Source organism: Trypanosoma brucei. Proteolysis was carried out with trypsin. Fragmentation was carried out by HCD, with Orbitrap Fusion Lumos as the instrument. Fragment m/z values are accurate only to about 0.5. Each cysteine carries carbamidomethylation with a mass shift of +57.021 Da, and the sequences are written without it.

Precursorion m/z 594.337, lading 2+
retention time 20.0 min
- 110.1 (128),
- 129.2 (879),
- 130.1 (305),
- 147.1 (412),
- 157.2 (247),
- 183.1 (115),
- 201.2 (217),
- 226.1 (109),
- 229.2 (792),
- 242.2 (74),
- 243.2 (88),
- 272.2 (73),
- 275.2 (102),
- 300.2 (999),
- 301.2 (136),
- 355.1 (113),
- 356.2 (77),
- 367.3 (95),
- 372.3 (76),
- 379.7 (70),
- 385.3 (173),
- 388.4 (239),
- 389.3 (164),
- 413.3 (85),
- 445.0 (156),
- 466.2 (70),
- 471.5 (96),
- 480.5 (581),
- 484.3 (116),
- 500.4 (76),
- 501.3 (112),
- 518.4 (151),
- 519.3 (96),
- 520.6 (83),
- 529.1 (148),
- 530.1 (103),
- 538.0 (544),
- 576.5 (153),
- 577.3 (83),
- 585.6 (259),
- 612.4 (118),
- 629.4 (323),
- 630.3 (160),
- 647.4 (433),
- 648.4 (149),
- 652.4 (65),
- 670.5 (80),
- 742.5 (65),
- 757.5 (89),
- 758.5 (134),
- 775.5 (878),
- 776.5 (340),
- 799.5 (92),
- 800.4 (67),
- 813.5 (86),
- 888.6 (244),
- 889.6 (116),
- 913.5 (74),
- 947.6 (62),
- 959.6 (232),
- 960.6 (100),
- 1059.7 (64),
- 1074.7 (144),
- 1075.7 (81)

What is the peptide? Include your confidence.
LDAIKEENKK
Assignment confidence: 99%

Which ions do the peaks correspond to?
129.2 -> y1-H2O+, 147.1 -> y1+, 201.2 -> a2+, 229.2 -> b2+, 272.2 -> a3+, 275.2 -> y2+, 300.2 -> b3+, 372.3 -> y3-NH3+, 385.3 -> a4+, 388.4 -> y6++, 389.3 -> y3+, 413.3 -> b4+, 445.0 -> y7++, 480.5 -> y8++, 500.4 -> y4-H2O+, 501.3 -> y4-NH3+, 518.4 -> y4+, 538.0 -> y9++, 585.6 -> precursor-H2O++, 647.4 -> y5+, 648.4 -> y5+ M+1, 652.4 -> b6-H2O+, 670.5 -> b6+, 757.5 -> y6-H2O+, 758.5 -> y6-NH3+, 775.5 -> y6+, 776.5 -> y6+ M+1, 799.5 -> b7+, 888.6 -> y7+, 889.6 -> y7+ M+1, 913.5 -> b8+, 959.6 -> y8+, 960.6 -> y8+ M+1, 1074.7 -> y9+, 1075.7 -> y9+ M+1